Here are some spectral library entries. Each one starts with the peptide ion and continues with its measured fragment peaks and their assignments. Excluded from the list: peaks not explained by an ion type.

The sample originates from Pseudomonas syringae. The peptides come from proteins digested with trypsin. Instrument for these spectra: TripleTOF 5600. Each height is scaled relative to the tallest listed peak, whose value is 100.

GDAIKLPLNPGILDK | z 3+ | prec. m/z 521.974
642.382=100 = y(6)+
598.361=32 = b(6)+
756.427=26 = y(7)+
966.560=24 = y(9)+
808.494=21 = b(8)+
545.331=18 = y(5)+
1391.863=17 = y(13)+
375.225=15 = y(3)+
1207.734=15 = y(11)+
244.092=14 = b(3)+
496.275=13 = int PGILD
695.409=13 = b(7)+
580.351=12 = b(6)-H2O+
268.164=11 = int PGI
426.309=9 = int AIKL
922.535=9 = b(9)+
488.306=7 = y(4)+
790.485=7 = b(8)-H2O+
262.136=6 = y(2)+
381.252=6 = int PGIL
624.365=5 = y(6)-H2O+
1079.636=5 = y(10)+
677.408=5 = b(7)-H2O+
904.531=5 = b(9)-H2O+
Estimated probability: 99%

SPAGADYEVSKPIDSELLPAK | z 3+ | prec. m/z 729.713
2187.111=100 = precursor+
2003.037=23 = y(19)+
315.202=20 = y(3)+
2100.073=9 = y(20)+
966.504=9 = y(18)++
1082.609=8 = y(10)+
185.092=7 = b(2)+
157.096=6 = a(2)+
256.128=6 = b(3)+
1297.752=5 = y(12)+
129.102=5 = y(1)-H2O+
757.445=5 = y(7)+
216.136=4 = int SK
1874.938=4 = y(17)+
384.190=4 = b(5)+
1803.908=4 = y(16)+
428.284=4 = y(4)+
791.316=4 = b(8)+
977.414=3 = b(10)+
313.151=3 = b(4)+
238.119=3 = b(3)-H2O+
872.480=3 = y(8)+
1105.530=3 = b(11)+
937.998=3 = y(17)++
1688.883=3 = y(15)+
499.206=3 = b(6)+
412.182=3 = int PAGAD
Estimated probability: 99%